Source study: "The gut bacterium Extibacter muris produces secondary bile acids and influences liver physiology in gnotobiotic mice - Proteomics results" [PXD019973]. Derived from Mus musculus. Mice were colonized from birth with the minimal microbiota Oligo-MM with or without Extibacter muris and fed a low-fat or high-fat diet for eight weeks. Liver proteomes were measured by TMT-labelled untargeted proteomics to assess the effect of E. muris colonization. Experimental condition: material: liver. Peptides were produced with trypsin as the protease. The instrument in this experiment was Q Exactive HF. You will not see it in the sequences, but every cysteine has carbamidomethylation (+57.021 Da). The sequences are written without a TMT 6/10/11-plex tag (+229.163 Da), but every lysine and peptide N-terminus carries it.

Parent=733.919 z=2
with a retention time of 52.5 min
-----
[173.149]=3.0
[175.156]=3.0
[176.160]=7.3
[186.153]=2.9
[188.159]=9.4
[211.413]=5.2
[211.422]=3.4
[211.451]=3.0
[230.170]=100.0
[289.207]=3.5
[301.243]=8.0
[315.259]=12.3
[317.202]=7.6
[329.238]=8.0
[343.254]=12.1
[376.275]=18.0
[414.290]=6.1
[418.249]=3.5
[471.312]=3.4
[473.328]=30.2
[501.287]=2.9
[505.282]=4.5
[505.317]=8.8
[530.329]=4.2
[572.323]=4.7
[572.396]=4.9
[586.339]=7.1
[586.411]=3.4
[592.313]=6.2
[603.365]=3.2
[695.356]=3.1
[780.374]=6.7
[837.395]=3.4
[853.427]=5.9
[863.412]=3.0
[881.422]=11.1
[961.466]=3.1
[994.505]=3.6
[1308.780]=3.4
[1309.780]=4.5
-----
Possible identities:
* STSSMGTLPK (prob. 99%)
Mods: only the fixed ones
Elemental formula: C57[13C]8H113N13[15N]2O20S
Monoisotopic mass: 1465.8216 Da
Explained intensity: 60%
Backbone bonds with an ion: 8 of 9
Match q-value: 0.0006
Species: Mus musculus
Observed mass: 1465.823 Da
Fragment assignments:
-----
[173.149]=3.0 "?"
[175.156]=3.0 "?"
[176.160]=7.3 "?"
[186.153]=2.9 "?"
[188.159]=9.4 "?"
[211.413]=5.2 "?"
[211.422]=3.4 "?"
[211.451]=3.0 "?"
[230.170]=100.0 "intact tag"
[289.207]=3.5 "a1+"
[301.243]=8.0 "?"
[315.259]=12.3 "?"
[317.202]=7.6 "b1+"
[329.238]=8.0 "?"
[343.254]=12.1 "?"
[376.275]=18.0 "y1+"
[414.290]=6.1 "?"
[418.249]=3.5 "b2+"
[471.312]=3.4 "?"
[473.328]=30.2 "y2+"
[501.287]=2.9 "?"
[505.282]=4.5 "b3+"
[505.317]=8.8 "?"
[530.329]=4.2 "?"
[572.323]=4.7 "?"
[572.396]=4.9 "?"
[586.339]=7.1 "?"
[586.411]=3.4 "y3+"
[592.313]=6.2 "b4+"
[603.365]=3.2 "?"
[695.356]=3.1 "?"
[780.374]=6.7 "b6+"
[837.395]=3.4 "?"
[853.427]=5.9 "a7+"
[863.412]=3.0 "b7-H2O+"
[881.422]=11.1 "b7+"
[961.466]=3.1 "?"
[994.505]=3.6 "b8+"
[1308.780]=3.4 "?"
[1309.780]=4.5 "?"
-----